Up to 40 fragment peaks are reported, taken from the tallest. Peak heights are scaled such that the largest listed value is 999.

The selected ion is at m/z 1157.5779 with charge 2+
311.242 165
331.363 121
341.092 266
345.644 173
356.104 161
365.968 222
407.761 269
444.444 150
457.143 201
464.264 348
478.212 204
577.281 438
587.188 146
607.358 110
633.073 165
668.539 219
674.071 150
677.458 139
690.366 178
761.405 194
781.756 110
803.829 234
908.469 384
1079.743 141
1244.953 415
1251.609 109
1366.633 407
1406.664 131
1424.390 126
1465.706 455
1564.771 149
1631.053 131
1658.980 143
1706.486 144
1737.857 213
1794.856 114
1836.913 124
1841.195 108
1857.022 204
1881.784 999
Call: TFLSTAQVVDDQ[+0.9840]VFAIVSDEK isolated at M+1, highly likely
Elemental formula: C103H161N23O37; Calculated monoisotopic mass: 2312.1424 Da; Cleavages seen: 9 of 20; Taxon: Bombyx mori; Stretches of unproven order: T1-Q7, D11-V13, S18-K21
Peaks accounted for: 478.21: y4 | 577.28: y5 | 690.37: y6 | 761.41: y7 | 908.47: y8 | 1251.61: y11 | 1366.63: y12 | 1465.71: y13 | 1564.77: y14

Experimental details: Taxonomy: Bombyx mori. Proteins extracted, separated by SDS-PAGE, in-gel digested; peptides analysed by shotgun nanoflow LC-MS/MS on an Ettan MDLC system coupled to an LTQ-Orbitrap. The peptides result from digestion with trypsin. The mass spectrometer used for acquisition was LTQ Orbitrap.